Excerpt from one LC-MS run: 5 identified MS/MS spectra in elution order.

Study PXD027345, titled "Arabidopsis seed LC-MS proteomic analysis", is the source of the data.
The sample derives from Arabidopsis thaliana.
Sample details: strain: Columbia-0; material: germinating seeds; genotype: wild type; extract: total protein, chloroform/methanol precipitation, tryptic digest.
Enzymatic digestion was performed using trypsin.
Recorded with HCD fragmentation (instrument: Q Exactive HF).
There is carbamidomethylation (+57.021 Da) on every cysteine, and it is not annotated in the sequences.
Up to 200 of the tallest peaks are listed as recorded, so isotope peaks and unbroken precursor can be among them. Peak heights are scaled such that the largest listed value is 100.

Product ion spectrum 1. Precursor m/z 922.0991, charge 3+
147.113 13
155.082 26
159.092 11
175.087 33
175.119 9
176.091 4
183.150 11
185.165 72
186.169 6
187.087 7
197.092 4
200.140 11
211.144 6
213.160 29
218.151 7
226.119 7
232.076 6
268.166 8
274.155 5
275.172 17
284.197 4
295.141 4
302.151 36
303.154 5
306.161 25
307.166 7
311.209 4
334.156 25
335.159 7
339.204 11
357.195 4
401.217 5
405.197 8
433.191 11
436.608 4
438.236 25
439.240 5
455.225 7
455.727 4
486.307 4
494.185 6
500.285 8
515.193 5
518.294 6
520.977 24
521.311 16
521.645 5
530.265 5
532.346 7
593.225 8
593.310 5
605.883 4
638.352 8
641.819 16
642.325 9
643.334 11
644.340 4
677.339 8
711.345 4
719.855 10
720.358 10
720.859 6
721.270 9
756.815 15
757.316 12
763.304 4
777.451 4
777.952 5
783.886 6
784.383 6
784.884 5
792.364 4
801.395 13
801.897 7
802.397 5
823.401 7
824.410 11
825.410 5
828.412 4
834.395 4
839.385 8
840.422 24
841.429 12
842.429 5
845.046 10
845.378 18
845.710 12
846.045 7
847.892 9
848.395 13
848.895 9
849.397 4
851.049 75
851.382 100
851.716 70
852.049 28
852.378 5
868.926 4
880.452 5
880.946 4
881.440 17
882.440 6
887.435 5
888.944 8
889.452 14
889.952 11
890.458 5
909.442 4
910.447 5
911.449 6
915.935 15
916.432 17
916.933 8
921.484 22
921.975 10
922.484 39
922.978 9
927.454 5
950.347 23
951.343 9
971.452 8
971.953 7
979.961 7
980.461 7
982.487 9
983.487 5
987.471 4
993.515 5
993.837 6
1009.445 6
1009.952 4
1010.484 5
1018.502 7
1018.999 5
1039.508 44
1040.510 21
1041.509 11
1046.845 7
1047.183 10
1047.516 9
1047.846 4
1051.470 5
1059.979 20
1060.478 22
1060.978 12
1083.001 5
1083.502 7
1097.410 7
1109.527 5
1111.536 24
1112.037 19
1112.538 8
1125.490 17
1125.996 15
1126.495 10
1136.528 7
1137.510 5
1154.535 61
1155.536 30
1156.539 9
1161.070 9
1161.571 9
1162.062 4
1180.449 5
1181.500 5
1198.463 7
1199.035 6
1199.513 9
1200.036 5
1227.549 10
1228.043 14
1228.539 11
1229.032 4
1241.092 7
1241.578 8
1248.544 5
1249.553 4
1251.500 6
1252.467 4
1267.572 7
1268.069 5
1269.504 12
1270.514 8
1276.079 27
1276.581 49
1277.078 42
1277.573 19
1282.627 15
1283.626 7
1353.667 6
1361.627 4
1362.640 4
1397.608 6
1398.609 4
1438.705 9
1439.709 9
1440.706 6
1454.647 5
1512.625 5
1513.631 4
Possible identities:
1. VIPGFMCQGGDFTAKN[Deamidated]GTGGESIYGAK isolated at M+1 (90%)
Modifications: deamidation on N16 | Order not fixed by the main ion series: V1-I2, G9-D11, F12-T13, G20-E21, S22-I23
Explained peaks: 147.113: y_1; 185.165: a_2; 186.169: a_2 iso1; 200.140: y_2-18; 213.160: b_2; 218.151: y_2; 268.166: IPG internal; 275.172: y_3; 302.151: PGF internal; 303.154: PGF internal iso1; 433.191: PGFM internal; 438.236: y_4; 439.240: y_4 iso1; 593.225: PGFMC internal; 638.352: y_6; 641.819: y_13(2+); 642.325: y_13(2+) iso1; 677.339: y_14(2+); 801.395: y_16(2+); 801.897: y_16(2+) iso1; 802.397: y_16(2+) iso2; 824.410: y_8; 825.410: y_8 iso1; 851.049: y_25(3+); 851.382: y_25(3+) iso1; 851.716: y_25(3+) iso2; 852.049: y_25(3+) iso3; 881.440: y_9; 882.440: y_9 iso1; 915.935: y_19(2+); 916.432: y_19(2+) iso1; 916.933: y_19(2+) iso2; 971.452: y_20-17(2+); 971.953: y_20-17(2+) iso1; 979.961: y_20(2+); 980.461: y_20(2+) iso1; 982.487: y_10; 983.487: y_10 iso1; 1039.508: y_11; 1040.510: y_11 iso1; 1041.509: y_11 iso2; 1051.470: y_21-17(2+); 1059.979: y_21(2+); 1060.478: y_21(2+) iso1; 1060.978: y_21(2+) iso2; 1125.490: y_22(2+); 1125.996: y_22(2+) iso1; 1126.495: y_22(2+) iso2; 1136.528: y_12-18; 1137.510: y_12-17; 1154.535: y_12; 1155.536: y_12 iso1; 1156.539: y_12 iso2; 1199.035: y_23(2+); 1227.549: y_24(2+); 1228.043: y_24(2+) iso1; 1228.539: y_24(2+) iso2; 1229.032: y_24(2+) iso3; 1276.079: y_25(2+); 1276.581: y_25(2+) iso1; 1277.078: y_25(2+) iso2; 1277.573: y_25(2+) iso3; 1282.627: y_13; 1283.626: y_13 iso1; 1353.667: y_14

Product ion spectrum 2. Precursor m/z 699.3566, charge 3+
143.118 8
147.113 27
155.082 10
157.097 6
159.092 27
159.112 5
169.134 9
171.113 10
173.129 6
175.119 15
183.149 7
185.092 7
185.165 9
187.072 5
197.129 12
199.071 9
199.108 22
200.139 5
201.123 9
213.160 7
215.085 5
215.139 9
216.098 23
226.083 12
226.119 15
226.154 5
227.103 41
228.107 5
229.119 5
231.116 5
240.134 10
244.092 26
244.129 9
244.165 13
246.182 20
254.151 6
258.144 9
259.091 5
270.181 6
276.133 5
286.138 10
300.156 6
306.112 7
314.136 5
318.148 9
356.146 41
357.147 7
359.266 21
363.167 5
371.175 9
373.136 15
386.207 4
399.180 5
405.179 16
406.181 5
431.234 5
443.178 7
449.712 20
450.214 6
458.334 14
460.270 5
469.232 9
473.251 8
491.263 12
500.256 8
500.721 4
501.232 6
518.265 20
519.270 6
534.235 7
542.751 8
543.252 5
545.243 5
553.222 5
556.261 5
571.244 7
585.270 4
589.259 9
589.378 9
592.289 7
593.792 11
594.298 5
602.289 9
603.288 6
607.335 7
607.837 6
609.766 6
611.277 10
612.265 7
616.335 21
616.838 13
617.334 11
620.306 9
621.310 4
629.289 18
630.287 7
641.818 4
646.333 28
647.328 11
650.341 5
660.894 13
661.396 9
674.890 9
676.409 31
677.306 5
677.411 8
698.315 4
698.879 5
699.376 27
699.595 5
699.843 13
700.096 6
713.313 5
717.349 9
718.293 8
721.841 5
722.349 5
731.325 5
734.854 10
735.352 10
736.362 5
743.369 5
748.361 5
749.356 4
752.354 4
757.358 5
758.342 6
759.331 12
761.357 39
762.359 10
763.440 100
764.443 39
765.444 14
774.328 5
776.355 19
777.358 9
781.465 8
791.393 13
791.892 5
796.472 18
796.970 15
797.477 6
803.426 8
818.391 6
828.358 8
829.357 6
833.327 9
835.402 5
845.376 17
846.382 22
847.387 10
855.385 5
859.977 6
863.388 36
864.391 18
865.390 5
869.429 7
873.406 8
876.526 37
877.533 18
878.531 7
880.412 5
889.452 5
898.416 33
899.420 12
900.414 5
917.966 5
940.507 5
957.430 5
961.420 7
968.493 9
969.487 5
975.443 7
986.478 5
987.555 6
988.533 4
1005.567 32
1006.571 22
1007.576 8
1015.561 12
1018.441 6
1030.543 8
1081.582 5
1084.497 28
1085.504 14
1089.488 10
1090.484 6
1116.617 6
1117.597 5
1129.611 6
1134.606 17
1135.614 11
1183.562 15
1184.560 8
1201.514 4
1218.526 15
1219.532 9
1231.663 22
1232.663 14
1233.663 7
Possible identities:
1. NEEKQFSPEEISSMVLVK isolated at M+2 (99%)
Modifications: none | Order not fixed by the main ion series: N1-E2
Explained peaks: 147.113: y_1; 157.097: SP-28 internal; 173.129: IS-28 internal; 185.092: SP internal; 185.165: VL-28 internal; 199.108: PE-28 internal; 201.123: IS internal; 213.160: VL internal; 216.098: a_2; 226.083: b_2-18; 227.103: PE internal; 228.107: PE internal iso1; 231.116: MV internal; 240.134: EK-18 internal; 244.092: b_2; 246.182: y_2; 258.144: EK internal; 259.091: EE internal; 276.133: QF internal; 306.112: SSM internal; 314.136: SPE internal; 318.148: SMV internal; 356.146: PEE internal; 357.147: PEE internal iso1; 359.266: y_3; 363.167: QFS internal; 373.136: b_3; 386.207: EKQ internal; 405.179: SSMV internal; 406.181: SSMV internal iso1; 431.234: SMVL internal; 443.178: SPEE internal; 458.334: y_4; 469.232: PEEI internal; 491.263: KQFS internal; 501.232: b_4; 545.243: b_9(2+); 556.261: PEEIS internal; 589.378: y_5; 607.335: y_11-18(2+); 607.837: y_11-18(2+) iso1; 609.766: b_10(2+); 611.277: b_5-18; 612.265: b_5-17; 616.335: y_11(2+); 616.838: y_11(2+) iso1; 617.334: y_11(2+) iso2; 629.289: b_5; 630.287: b_5 iso1; 676.409: y_6; 677.411: y_6 iso1; 748.361: a_6; 758.342: b_6-18; 759.331: b_6-17; 763.440: y_7; 764.443: y_7 iso1; 765.444: y_7 iso2; 776.355: b_6; 777.358: b_6 iso1; 845.376: b_7-18; 846.382: b_7-18 iso1; 847.387: b_7-18 iso2; 863.388: b_7; 864.391: b_7 iso1; 865.390: b_7 iso2; 876.526: y_8; 877.533: y_8 iso1; 878.531: y_8 iso2; 987.555: y_9-18; 988.533: y_9-17; 1005.567: y_9; 1006.571: y_9 iso1; 1007.576: y_9 iso2; 1089.488: b_9; 1090.484: b_9 iso1; 1134.606: y_10; 1135.614: y_10 iso1; 1218.526: b_10; 1219.532: b_10 iso1; 1231.663: y_11; 1232.663: y_11 iso1; 1233.663: y_11 iso2

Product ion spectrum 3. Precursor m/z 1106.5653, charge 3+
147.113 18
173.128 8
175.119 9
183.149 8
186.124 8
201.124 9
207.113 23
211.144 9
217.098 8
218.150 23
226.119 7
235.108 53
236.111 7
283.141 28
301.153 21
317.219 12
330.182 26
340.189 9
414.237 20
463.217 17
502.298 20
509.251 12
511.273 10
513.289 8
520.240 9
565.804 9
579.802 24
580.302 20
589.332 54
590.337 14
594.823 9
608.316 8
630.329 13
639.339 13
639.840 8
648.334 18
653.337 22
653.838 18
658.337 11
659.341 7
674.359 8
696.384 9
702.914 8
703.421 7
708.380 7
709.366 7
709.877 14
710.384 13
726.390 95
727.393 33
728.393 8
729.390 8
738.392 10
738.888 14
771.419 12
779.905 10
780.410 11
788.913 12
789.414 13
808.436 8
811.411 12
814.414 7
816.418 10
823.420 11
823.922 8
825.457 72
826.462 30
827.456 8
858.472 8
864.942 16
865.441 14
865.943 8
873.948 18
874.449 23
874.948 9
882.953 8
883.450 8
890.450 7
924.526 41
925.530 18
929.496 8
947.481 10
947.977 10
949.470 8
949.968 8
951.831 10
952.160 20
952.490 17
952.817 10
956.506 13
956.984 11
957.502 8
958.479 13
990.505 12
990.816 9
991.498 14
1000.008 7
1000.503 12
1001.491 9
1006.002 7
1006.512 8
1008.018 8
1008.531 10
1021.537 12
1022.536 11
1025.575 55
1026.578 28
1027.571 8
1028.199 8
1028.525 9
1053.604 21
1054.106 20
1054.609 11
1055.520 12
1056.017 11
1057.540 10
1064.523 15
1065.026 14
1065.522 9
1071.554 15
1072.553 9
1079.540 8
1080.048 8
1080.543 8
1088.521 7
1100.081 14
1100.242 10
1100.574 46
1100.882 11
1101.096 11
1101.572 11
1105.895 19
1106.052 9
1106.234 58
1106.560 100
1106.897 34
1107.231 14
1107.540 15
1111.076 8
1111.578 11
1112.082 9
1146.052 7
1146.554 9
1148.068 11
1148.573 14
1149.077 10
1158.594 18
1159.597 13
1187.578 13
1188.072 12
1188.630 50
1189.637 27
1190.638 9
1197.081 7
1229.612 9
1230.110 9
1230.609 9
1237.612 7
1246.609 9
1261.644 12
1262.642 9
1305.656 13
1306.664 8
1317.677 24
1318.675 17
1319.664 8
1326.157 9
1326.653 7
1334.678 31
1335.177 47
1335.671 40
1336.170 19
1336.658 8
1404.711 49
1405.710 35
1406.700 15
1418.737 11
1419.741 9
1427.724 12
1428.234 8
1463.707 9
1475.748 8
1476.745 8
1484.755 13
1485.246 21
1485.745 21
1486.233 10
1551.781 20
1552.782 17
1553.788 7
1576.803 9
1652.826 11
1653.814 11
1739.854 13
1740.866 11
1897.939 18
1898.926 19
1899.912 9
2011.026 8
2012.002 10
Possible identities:
1. FSIN[Deamidated]GKPIYHFLGTSTFSEYTVVHSGQVAK isolated at M+2 (90%)
Modifications: deamidation on N4 | Order not fixed by the main ion series: F1-S2, P7-I8, G26-Q27
Explained peaks: 147.113: y_1; 183.149: PI-28 internal; 186.124: GK internal; 201.124: y_2-17; 207.113: a_2; 211.144: PI internal; 217.098: b_2-18; 218.150: y_2; 235.108: b_2; 236.111: b_2 iso1; 301.153: N[Deamidated]GK internal; 317.219: y_3; 330.182: b_3-18; 414.237: IN[Deamidated]GK internal; 463.217: b_4; 502.298: y_5; 511.273: b_9(2+); 513.289: y_10(2+); 520.240: b_5; 579.802: b_10(2+); 580.302: b_10(2+) iso1; 589.332: y_6; 590.337: y_6 iso1; 594.823: y_11(2+); 630.329: b_6-18; 648.334: b_6; 653.337: b_11(2+); 653.838: b_11(2+) iso1; 658.337: PIYHF internal; 659.341: PIYHF internal iso1; 708.380: y_7-18; 709.366: y_7-17; 709.877: b_12(2+); 710.384: b_12(2+) iso1; 726.390: y_7; 727.393: y_7 iso1; 728.393: y_7 iso2; 729.390: b_13-18(2+); 738.392: b_13(2+); 738.888: b_13(2+) iso1; 771.419: PIYHFL internal; 779.905: b_14-18(2+); 780.410: b_14-18(2+) iso1; 788.913: b_14(2+); 789.414: b_14(2+) iso1; 808.436: y_8-17; 823.420: b_15-18(2+); 823.922: b_15-18(2+) iso1; 825.457: y_8; 826.462: y_8 iso1; 858.472: b_8; 873.948: b_16-18(2+); 874.449: b_16-17(2+); 874.948: b_16-17(2+) iso1; 882.953: b_16(2+); 883.450: b_16(2+) iso1; 924.526: y_9; 925.530: y_9 iso1; 947.481: b_17-18(2+); 947.977: b_17-18(2+) iso1; 949.470: y_18(2+); 949.968: y_18(2+) iso1; 991.498: b_18-17(2+); 1000.008: b_18(2+); 1000.503: b_18(2+) iso1; 1006.002: y_19(2+); 1006.512: y_19(2+) iso1; 1021.537: b_9; 1022.536: b_9 iso1; 1025.575: y_10; 1026.578: y_10 iso1; 1055.520: b_19-18(2+); 1056.017: b_19-18(2+) iso1; 1064.523: b_19(2+); 1065.026: b_19(2+) iso1; 1065.522: b_19(2+) iso2; 1079.540: y_20(2+); 1080.048: y_20(2+) iso1; 1080.543: y_20(2+) iso2; 1105.895: prec(3+); 1106.234: prec(3+) iso1; 1106.560: prec(3+) iso2; 1106.897: prec(3+) iso3; 1146.052: b_20(2+); 1146.554: b_20(2+) iso1; 1148.068: y_21(2+); 1148.573: y_21(2+) iso1; 1149.077: y_21(2+) iso2; 1158.594: b_10; 1159.597: b_10 iso1; 1187.578: b_21-18(2+); 1188.072: b_21-18(2+) iso1; 1188.630: y_11; 1189.637: y_11 iso1; 1190.638: y_11 iso2; 1229.612: y_22(2+); 1230.110: y_22(2+) iso1; 1230.609: y_22(2+) iso2; 1237.612: b_22-17(2+); 1305.656: b_11; 1306.664: b_11 iso1; 1317.677: y_12; 1318.675: y_12 iso1; 1326.157: y_24-17(2+); 1326.653: y_24-17(2+) iso1; 1334.678: y_24(2+); 1335.177: y_24(2+) iso1; 1335.671: y_24(2+) iso2; 1336.170: y_24(2+) iso3; 1404.711: y_13; 1405.710: y_13 iso1; 1418.737: b_12; 1419.741: b_12 iso1; 1475.748: b_13; 1476.745: b_13 iso1; 1484.755: y_27(2+); 1485.246: y_27(2+) iso1; 1485.745: y_27(2+) iso2; 1551.781: y_14; 1552.782: y_14 iso1; 1553.788: y_14 iso2; 1576.803: b_14; 1652.826: y_15; 1739.854: y_16; 1740.866: y_16 iso1; 1897.939: y_18; 1898.926: y_18 iso1; 2011.026: y_19

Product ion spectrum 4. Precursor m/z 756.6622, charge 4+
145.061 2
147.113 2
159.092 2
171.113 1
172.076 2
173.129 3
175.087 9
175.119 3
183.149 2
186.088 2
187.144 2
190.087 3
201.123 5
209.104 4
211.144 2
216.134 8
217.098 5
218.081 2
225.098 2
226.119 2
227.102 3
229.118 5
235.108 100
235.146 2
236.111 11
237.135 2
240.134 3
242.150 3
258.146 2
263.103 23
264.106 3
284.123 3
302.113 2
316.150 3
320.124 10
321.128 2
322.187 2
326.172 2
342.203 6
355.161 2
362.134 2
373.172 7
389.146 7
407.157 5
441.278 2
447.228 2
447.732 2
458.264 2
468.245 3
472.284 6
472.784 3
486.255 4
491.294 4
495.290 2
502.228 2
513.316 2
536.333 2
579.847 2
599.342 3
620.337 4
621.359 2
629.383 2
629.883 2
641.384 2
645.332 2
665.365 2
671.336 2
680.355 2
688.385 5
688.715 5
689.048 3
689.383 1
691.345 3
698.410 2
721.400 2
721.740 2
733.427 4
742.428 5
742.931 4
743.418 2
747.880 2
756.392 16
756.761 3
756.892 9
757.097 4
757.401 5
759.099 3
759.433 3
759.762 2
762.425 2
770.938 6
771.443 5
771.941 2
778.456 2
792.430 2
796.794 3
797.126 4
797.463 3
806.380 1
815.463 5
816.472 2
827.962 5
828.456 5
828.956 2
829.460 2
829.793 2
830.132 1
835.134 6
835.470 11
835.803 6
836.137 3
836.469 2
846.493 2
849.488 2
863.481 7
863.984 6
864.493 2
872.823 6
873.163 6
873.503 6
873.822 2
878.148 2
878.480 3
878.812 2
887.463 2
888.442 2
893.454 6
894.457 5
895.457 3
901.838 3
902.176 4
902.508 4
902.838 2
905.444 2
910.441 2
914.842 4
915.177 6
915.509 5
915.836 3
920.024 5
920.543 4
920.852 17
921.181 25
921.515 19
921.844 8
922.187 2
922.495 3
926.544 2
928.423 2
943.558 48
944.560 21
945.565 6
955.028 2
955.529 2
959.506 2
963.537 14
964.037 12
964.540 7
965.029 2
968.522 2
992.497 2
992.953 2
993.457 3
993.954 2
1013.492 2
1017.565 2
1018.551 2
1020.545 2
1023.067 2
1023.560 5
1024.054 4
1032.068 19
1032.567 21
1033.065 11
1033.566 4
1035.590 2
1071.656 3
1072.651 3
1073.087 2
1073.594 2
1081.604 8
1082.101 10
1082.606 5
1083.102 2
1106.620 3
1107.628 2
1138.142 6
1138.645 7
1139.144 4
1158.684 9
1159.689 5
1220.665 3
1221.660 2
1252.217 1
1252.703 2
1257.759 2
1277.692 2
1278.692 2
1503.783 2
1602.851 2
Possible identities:
1. DFGSIDILVHSLANGPEVSKPLLETSRK isolated at M+1 (99%)
Modifications: none | Order not fixed by the main ion series: D1-F2, P16-E17, P21-L22, T25-R27
Explained peaks: 145.061: GS internal; 147.113: y_1; 173.129: SI-28 internal; 183.149: PL-28 internal; 186.088: AN internal; 201.123: SI internal; 211.144: PL internal; 216.134: SK internal; 225.098: HS internal; 227.102: PE internal; 229.118: ID internal; 235.108: a_2; 236.111: a_2 iso1; 237.135: VH internal; 240.134: GSI-18 internal; 258.146: GSI internal; 263.103: b_2; 264.106: b_2 iso1; 284.123: GPE internal; 302.113: b_3-18; 316.150: SID internal; 320.124: b_3; 321.128: b_3 iso1; 326.172: PEV internal; 342.203: IDI internal; 373.172: GSID internal; 389.146: b_4-18; 407.157: b_4; 472.284: y_8(2+); 472.784: y_8(2+) iso1; 491.294: y_4; 495.290: y_13(3+); 502.228: b_5-18; 536.333: y_9(2+); 579.847: y_10(2+); 620.337: y_5; 629.383: y_11(2+); 629.883: y_11(2+) iso1; 688.385: y_19(3+); 688.715: y_19(3+) iso1; 689.048: y_19(3+) iso2; 689.383: y_19(3+) iso3; 721.400: y_20(3+); 721.740: y_20(3+) iso1; 733.427: y_6; 742.428: y_13(2+); 742.931: y_13(2+) iso1; 759.099: y_21(3+); 759.433: y_21(3+) iso1; 759.762: y_21(3+) iso2; 762.425: y_14-17(2+); 770.938: y_14(2+); 771.443: y_14(2+) iso1; 771.941: y_14(2+) iso2; 796.794: y_22(3+); 797.126: y_22(3+) iso1; 797.463: y_22(3+) iso2; 827.962: y_15(2+); 828.456: y_15(2+) iso1; 828.956: y_15(2+) iso2; 829.460: y_15(2+) iso3; 835.134: y_23(3+); 835.470: y_23(3+) iso1; 835.803: y_23(3+) iso2; 836.137: y_23(3+) iso3; 863.481: y_16(2+); 863.984: y_16(2+) iso1; 864.493: y_16(2+) iso2; 872.823: y_24(3+); 873.163: y_24(3+) iso1; 873.503: y_24(3+) iso2; 901.838: y_25(3+); 902.176: y_25(3+) iso1; 902.508: y_25(3+) iso2; 902.838: y_25(3+) iso3; 920.024: y_17(2+); 920.852: y_26(3+); 921.181: y_26(3+) iso1; 921.515: y_26(3+) iso2; 921.844: y_26(3+) iso3; 943.558: y_8; 944.560: y_8 iso1; 945.565: y_8 iso2; 955.028: y_18-17(2+); 955.529: y_18-17(2+) iso1; 959.506: b_27(3+); 963.537: y_18(2+); 964.037: y_18(2+) iso1; 964.540: y_18(2+) iso2; 1023.067: y_19-18(2+); 1023.560: y_19-17(2+); 1024.054: y_19-17(2+) iso1; 1032.068: y_19(2+); 1032.567: y_19(2+) iso1; 1033.065: y_19(2+) iso2; 1033.566: y_19(2+) iso3; 1071.656: y_9; 1072.651: y_9 iso1; 1073.087: y_20-17(2+); 1073.594: y_20-17(2+) iso1; 1081.604: y_20(2+); 1082.101: y_20(2+) iso1; 1082.606: y_20(2+) iso2; 1083.102: y_20(2+) iso3; 1138.142: y_21(2+); 1138.645: y_21(2+) iso1; 1139.144: y_21(2+) iso2; 1158.684: y_10; 1159.689: y_10 iso1; 1257.759: y_11

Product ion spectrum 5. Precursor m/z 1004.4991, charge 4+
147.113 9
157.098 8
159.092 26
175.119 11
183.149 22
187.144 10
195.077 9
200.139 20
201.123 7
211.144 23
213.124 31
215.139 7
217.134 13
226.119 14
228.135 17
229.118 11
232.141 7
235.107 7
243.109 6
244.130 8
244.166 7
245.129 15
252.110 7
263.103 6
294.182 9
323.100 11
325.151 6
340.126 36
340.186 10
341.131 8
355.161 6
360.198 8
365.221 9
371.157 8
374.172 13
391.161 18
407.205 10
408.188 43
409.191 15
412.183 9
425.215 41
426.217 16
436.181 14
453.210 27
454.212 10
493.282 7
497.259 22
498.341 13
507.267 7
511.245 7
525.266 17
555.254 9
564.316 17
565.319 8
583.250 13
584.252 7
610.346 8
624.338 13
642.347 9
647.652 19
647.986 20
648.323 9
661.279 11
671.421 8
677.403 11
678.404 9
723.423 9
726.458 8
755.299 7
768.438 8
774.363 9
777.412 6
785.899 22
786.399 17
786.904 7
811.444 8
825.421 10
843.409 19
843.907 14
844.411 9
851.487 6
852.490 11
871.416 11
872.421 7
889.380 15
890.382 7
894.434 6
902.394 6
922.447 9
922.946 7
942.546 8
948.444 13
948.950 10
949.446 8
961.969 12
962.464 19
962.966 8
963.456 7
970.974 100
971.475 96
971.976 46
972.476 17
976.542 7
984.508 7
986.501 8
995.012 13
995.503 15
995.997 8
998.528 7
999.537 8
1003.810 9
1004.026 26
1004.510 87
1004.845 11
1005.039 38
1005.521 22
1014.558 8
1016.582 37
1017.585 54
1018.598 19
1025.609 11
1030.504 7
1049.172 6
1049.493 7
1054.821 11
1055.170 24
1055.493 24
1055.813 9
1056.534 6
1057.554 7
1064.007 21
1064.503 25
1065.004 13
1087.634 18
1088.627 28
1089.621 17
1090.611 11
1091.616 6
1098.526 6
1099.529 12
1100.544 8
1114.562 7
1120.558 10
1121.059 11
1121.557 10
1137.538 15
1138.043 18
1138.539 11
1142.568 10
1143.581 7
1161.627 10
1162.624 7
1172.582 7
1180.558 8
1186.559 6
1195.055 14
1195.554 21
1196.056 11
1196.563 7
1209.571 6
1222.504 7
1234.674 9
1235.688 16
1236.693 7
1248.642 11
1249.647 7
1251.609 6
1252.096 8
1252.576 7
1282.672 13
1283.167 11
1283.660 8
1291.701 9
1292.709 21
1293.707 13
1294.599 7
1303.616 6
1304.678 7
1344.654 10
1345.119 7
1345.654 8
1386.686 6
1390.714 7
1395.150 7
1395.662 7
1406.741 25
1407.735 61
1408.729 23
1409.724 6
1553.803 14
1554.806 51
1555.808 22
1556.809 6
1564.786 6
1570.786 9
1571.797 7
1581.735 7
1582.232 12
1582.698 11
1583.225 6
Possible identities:
1. GVSIDGLPLPFETGEIDFGEPGTN[Deamidated]GQHSFYQLIHQGR isolated at M+1 (90%)
Modifications: deamidation on N24 | Order not fixed by the main ion series: G1-V2, I4-L7, P8-L9, P10-E12, T13-I16, G19-E20, G22-T23, G25-H27
Explained peaks: 157.098: b_2; 175.119: y_1; 226.119: b_3-18; 232.141: y_2; 244.130: b_3; 360.198: y_3; 371.157: PGTN[Deamidated] internal; 374.172: PFE internal; 497.259: y_4; 610.346: y_5; 624.338: b_7-18; 642.347: b_7; 647.652: y_17(3+); 647.986: y_17(3+) iso1; 648.323: y_17(3+) iso2; 661.279: PFETGE internal; 723.423: y_6; 785.899: y_13(2+); 786.399: y_13(2+) iso1; 786.904: y_13(2+) iso2; 843.409: y_14(2+); 843.907: y_14(2+) iso1; 844.411: y_14(2+) iso2; 851.487: y_7; 852.490: b_9; 922.447: y_16(2+); 922.946: y_16(2+) iso1; 961.969: y_17-18(2+); 962.464: y_17-17(2+); 962.966: y_17-17(2+) iso1; 970.974: y_17(2+); 971.475: y_17(2+) iso1; 971.976: y_17(2+) iso2; 972.476: y_17(2+) iso3; 1014.558: y_8; 1054.821: y_28(3+); 1064.007: y_19(2+); 1064.503: y_19(2+) iso1; 1065.004: y_19(2+) iso2; 1137.538: y_20(2+); 1138.043: y_20(2+) iso1; 1138.539: y_20(2+) iso2; 1161.627: y_9; 1162.624: y_9 iso1; 1195.055: y_21(2+); 1195.554: y_21(2+) iso1; 1196.056: y_21(2+) iso2; 1196.563: y_21(2+) iso3; 1248.642: y_10; 1249.647: y_10 iso1; 1395.150: y_25(2+); 1395.662: y_25(2+) iso1; 1570.786: y_13; 1571.797: y_13 iso1; 1581.735: y_28(2+); 1582.232: y_28(2+) iso1